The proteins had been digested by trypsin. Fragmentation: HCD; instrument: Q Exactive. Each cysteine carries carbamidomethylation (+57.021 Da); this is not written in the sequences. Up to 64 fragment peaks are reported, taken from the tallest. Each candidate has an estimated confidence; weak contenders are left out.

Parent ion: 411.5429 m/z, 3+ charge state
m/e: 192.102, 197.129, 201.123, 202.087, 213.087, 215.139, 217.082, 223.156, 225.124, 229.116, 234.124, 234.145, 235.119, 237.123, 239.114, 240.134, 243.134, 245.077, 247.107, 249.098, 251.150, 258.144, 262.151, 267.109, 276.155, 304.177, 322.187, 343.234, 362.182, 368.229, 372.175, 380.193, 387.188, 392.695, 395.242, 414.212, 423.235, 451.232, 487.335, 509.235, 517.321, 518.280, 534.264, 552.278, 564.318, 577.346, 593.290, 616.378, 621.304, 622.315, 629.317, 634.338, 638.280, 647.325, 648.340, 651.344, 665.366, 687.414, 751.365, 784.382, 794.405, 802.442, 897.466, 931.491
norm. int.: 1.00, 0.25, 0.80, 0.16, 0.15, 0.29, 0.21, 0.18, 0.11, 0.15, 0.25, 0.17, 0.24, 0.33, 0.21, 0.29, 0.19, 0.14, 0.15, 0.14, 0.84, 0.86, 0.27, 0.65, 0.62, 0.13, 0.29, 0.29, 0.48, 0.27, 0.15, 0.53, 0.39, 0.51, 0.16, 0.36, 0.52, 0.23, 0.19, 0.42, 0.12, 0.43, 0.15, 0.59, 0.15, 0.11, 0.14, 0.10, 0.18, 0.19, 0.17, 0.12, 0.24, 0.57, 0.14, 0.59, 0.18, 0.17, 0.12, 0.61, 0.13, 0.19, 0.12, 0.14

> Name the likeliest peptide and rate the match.
YTALHELEEK (near certain)

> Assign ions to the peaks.
237.12 → a2
247.11 → b2-18
258.14 → y2-18
276.16 → y2
322.19 → int(ALH)
362.18 → int(LHE-18)
372.18 → int(ELE)
380.19 → int(LHE)
387.19 → y3-18
392.70 → y6^2
423.24 → int(TALH)
451.23 → int(ALHE)
509.24 → int(HELE)
518.28 → y4
629.32 → y5-18
647.33 → y5
784.38 → y6
897.47 → y7

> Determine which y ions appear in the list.
y2, y4, y5, y6 and y7.

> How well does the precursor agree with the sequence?
Since the calculated m/z is 411.5434, the error works out to -1.3 ppm.

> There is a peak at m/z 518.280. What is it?
Identity of m/z 518.280: y4 - the last 4 residues (LEEK), charge 1+.